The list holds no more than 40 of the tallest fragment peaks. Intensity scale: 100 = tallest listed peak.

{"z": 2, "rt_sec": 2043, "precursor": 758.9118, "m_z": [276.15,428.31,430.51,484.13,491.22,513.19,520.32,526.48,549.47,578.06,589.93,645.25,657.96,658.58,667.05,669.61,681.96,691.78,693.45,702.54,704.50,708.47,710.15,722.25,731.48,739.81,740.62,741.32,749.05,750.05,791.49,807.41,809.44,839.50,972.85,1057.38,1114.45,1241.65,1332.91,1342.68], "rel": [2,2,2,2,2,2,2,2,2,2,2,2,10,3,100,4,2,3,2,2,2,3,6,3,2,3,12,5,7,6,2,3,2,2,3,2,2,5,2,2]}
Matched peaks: 276.15: y2+ | 657.96: y13-H2O++ | 667.05: y13++ | 708.47: y6+ | 807.41: y7+ | 809.44: b9+ | 1241.65: b13+ | 1342.68: b14+
Match: LAPGGSQVVTM[+15.9949]ALTR
Est. probability: 0.99
Modified residues: oxidation on M11
Chemical formula: C64H113N19O21S
Mass error: +0.7 ppm
Share of listed intensity explained: 57%
Cleavages seen: 5 of 14
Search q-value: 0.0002

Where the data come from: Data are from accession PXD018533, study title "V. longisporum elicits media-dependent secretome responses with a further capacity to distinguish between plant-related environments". Sample species: Verticillium longisporum. Conditions of this sample: strain: Vl43; material: culture supernatant (exoproteome); medium: simulated xylem medium; time: 4 days in test medium after 4 days pre-culture. enzyme=trypsin. Instrument: LTQ Orbitrap Velos; fragmentation: CID. Fragment tolerance: 0.5 m/z.